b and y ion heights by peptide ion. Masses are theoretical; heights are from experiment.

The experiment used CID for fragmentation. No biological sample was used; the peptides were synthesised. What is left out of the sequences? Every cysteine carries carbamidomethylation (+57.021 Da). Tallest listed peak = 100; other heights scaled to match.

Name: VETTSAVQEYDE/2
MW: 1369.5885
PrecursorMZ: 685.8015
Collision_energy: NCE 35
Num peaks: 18
229.118 3 b2
263.087 34 y2
330.166 7 b3
426.151 48 y3
431.214 10 b4
518.246 19 b5
555.193 76 y4
589.283 68 b6
688.351 1 b7
782.320 100 y6
816.410 88 b8
853.357 28 y7
940.389 26 y8
945.452 49 b9
1041.437 16 y9
1108.516 40 b10
1142.485 1 y10
1223.543 25 b11

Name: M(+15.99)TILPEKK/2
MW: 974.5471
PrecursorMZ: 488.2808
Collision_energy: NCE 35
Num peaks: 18
147.113 9 y1
249.090 61 b2
251.155 1 y4²⁺
275.208 100 y2
307.697 1 y5²⁺
362.174 51 b3
364.239 2 y6²⁺
404.250 3 y3
414.763 2 y7²⁺
415.228 2 b7²⁺
475.258 53 b4
501.303 82 y4
572.311 1 b5
614.387 86 y5
701.354 68 b6
727.471 72 y6
828.519 12 y7
829.449 14 b7

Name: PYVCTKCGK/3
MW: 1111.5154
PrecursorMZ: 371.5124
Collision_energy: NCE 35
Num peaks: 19
147.113 19 y1
204.134 7 y2
261.123 13 b2
297.157 5 y5²⁺
360.192 100 b3
364.165 22 y3
375.186 1 b6²⁺
377.173 7 y6²⁺
426.707 37 y7²⁺
455.202 12 b7²⁺
483.712 25 b8²⁺
492.260 36 y4
508.239 82 y8²⁺
520.222 7 b4
593.308 5 y5
621.270 1 b5
749.365 1 b6
753.338 3 y6
852.407 1 y7

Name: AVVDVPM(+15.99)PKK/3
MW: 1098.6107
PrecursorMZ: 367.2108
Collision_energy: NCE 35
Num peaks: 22
147.113 1 y1
171.113 11 b2
186.634 1 y3²⁺
260.152 1 y4²⁺
270.181 1 b3
275.208 1 y2
308.678 1 y5²⁺
358.212 10 y6²⁺
372.261 1 y3
385.208 1 b4
415.726 11 y7²⁺
465.260 100 y8²⁺
477.260 1 b9²⁺
484.277 1 b5
514.794 2 y9²⁺
519.296 1 y4
581.329 1 b6
616.349 1 y5
715.417 1 y6
728.365 1 b7
825.417 1 b8
830.444 1 y7

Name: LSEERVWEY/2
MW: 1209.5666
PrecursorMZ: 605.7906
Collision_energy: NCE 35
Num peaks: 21
182.081 10 y1
201.123 4 b2
308.158 1 b5²⁺
311.124 11 y2
330.166 1 b3
357.693 1 b6²⁺
376.690 1 y5²⁺
441.211 2 y6²⁺
450.732 9 b7²⁺
459.209 9 b4
497.203 26 y3
515.254 100 b8²⁺
549.249 4 y8²⁺
615.310 10 b5
714.378 49 b6
752.373 7 y5
881.415 9 y6
900.457 83 b7
1010.458 20 y7
1029.500 54 b8
1097.490 7 y8

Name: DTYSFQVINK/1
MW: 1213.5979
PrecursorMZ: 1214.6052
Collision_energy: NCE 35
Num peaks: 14
374.240 7 y3
380.145 5 b3
467.177 6 b4
473.308 26 y4
601.367 15 y5
614.246 8 b5
742.304 33 b6
748.435 19 y6
835.467 33 y7
841.373 100 b7
954.457 41 b8
998.531 20 y8
1068.500 6 b9
1099.578 78 y9

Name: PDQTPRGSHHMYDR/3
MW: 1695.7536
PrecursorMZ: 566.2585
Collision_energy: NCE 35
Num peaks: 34
175.119 24 y1
213.087 7 b2
227.108 1 y3²⁺
290.146 2 y2
341.146 9 b3
348.177 1 b6²⁺
361.158 49 y5²⁺
376.688 1 b7²⁺
420.204 4 b8²⁺
429.687 9 y6²⁺
442.193 5 b4
453.209 23 y3
473.203 16 y7²⁺
488.733 37 b9²⁺
501.714 16 y8²⁺
539.246 82 b5
557.263 78 b10²⁺
579.765 2 y9²⁺
584.250 49 y4
622.783 3 b11²⁺
628.291 44 y10²⁺
678.815 28 y11²⁺
695.347 10 b6
704.315 8 b12²⁺
721.309 22 y5
742.844 100 y12²⁺
761.828 68 b13²⁺
800.358 65 y13²⁺
839.401 4 b8
858.368 2 y6
945.400 1 y7
976.460 28 b9
1002.421 2 y8
1407.622 1 b12

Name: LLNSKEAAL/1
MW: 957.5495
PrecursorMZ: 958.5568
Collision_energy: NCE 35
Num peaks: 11
341.218 2 b3
403.219 1 y4
428.250 5 b4
531.314 3 y5
556.345 8 b5
618.346 3 y6
685.388 25 b6
732.389 7 y7
756.425 42 b7
827.462 100 b8
845.473 3 y8

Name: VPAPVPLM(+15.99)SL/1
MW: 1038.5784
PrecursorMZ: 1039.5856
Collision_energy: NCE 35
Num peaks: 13
365.218 4 b4
366.169 4 y3
464.287 16 b5
479.253 1 y4
561.340 1 b6
576.306 100 y5
674.424 10 b7
675.375 2 y6
772.427 48 y7
821.459 11 b8
843.464 13 y8
908.491 14 b9
940.517 9 y9

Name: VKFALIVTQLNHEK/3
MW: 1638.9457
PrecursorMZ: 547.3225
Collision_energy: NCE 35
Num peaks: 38
188.123 1 b3²⁺
207.111 1 y3²⁺
228.171 73 b2
264.132 1 y4²⁺
276.155 13 y2
280.184 1 b5²⁺
320.674 6 y5²⁺
375.239 29 b3
384.704 5 y6²⁺
386.260 6 b7²⁺
413.214 17 y3
435.227 58 y7²⁺
436.784 7 b8²⁺
446.276 11 b4
484.762 40 y8²⁺
527.257 60 y4
557.355 4 b10²⁺
559.360 16 b5
597.846 35 y10²⁺
614.377 6 b11²⁺
640.341 63 y5
672.444 50 b6
682.906 26 b12²⁺
747.427 46 b13²⁺
768.400 32 y6
770.946 67 y13²⁺
771.513 100 b7
869.448 84 y7
872.560 6 b8
968.516 41 y8
1000.619 10 b9
1081.600 9 y9
1113.703 1 b10
1194.684 2 y10
1227.746 1 b11
1265.721 1 y11
1364.805 1 b12
1412.790 1 y12

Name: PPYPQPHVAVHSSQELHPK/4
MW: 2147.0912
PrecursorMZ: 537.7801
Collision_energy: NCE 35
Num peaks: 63
191.116 1 y3²⁺
195.113 4 b2
208.455 1 y5³⁺
244.166 51 y2
247.658 3 y4²⁺
251.141 3 y6³⁺
309.163 3 y8³⁺
312.179 6 y5²⁺
354.849 7 y9³⁺
358.176 13 b3
376.208 9 y6²⁺
381.224 12 y3
387.872 6 y10³⁺
408.549 87 b11³⁺
409.203 87 b7²⁺
419.725 3 y7²⁺
437.560 58 b12³⁺
444.574 11 y12³⁺
455.229 16 b4
458.737 29 b8²⁺
463.241 47 y8²⁺
466.570 46 b13³⁺
490.260 15 y13³⁺
494.256 63 b9²⁺
494.309 63 y4
509.256 48 b14³⁺
522.611 37 y14³⁺
531.770 100 y9²⁺
543.790 24 b10²⁺
552.271 31 b15³⁺
565.297 11 y15³⁺
581.304 10 y10²⁺
583.287 23 b5
597.648 20 y16³⁺
612.320 37 b11²⁺
616.823 20 y11²⁺
623.351 26 y5
635.652 93 b17³⁺
652.003 23 y17³⁺
655.836 7 b12²⁺
666.357 38 y12²⁺
668.003 29 b18³⁺
680.340 10 b6
684.353 89 y18³⁺
699.352 20 b13²⁺
734.886 20 y13²⁺
751.410 25 y6
763.381 10 b14²⁺
783.413 23 y14²⁺
817.399 7 b7
827.902 12 b15²⁺
838.442 21 y7
847.442 11 y15²⁺
884.444 70 b16²⁺
895.968 52 y16²⁺
916.468 4 b8
925.474 8 y8
952.974 3 b17²⁺
977.500 2 y17²⁺
987.505 3 b9
1062.533 2 y9
1086.573 6 b10
1232.638 1 y11

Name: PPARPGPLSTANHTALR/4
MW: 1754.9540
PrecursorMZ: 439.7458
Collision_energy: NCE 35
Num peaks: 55
175.119 2 y1
180.124 1 y3²⁺
195.113 1 b2
211.629 1 b4²⁺
230.648 1 y4²⁺
237.801 1 y6³⁺
260.156 1 b5²⁺
266.150 1 b3
288.203 2 y2
288.666 2 b6²⁺
295.163 1 y8³⁺
299.177 4 y5²⁺
324.174 1 y9³⁺
337.193 1 b7²⁺
356.198 1 y6²⁺
359.240 10 y3
361.868 2 y10³⁺
391.717 1 y7²⁺
393.735 2 b8²⁺
394.219 2 y11³⁺
413.226 1 y12³⁺
422.251 4 b4
432.898 11 b13³⁺
437.251 1 b9²⁺
442.241 1 y8²⁺
445.577 1 y13³⁺
460.288 17 y4
466.581 9 b14³⁺
485.757 2 y9²⁺
487.775 1 b10²⁺
490.260 2 b15³⁺
497.611 1 y14³⁺
519.304 1 b5
521.290 7 y15³⁺
523.293 2 b11²⁺
542.299 16 y10²⁺
553.641 100 y16³⁺
576.325 1 b6
580.315 18 b12²⁺
590.825 1 y11²⁺
597.347 2 y5
619.336 1 y12²⁺
648.844 1 b13²⁺
673.378 1 b7
699.368 1 b14²⁺
711.390 1 y6
734.886 1 b15²⁺
745.913 1 y14²⁺
781.432 1 y15²⁺
782.427 1 y7
786.462 1 b8
873.494 1 b9
883.474 1 y8
974.542 1 b10
1045.579 1 b11